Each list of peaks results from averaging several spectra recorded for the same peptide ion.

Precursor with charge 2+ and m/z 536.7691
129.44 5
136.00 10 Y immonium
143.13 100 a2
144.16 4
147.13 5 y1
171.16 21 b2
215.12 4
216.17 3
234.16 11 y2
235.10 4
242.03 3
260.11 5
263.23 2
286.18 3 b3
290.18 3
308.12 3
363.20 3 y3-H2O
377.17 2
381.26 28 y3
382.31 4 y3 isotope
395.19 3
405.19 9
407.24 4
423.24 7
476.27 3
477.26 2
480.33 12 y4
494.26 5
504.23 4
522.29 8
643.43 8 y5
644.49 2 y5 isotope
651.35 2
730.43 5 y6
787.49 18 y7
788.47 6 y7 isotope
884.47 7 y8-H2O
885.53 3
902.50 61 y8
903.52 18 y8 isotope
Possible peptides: {"AVDGSYVFSK": "99%"}
Mods: none
Molecular formula: C49H73N11O16
Cleavages seen: 8 of 9

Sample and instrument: Organism of origin: Zea mays. MS2 fragmentation method: HCD. Low-resolution MS/MS; allow 0.5 m/z on fragment masses.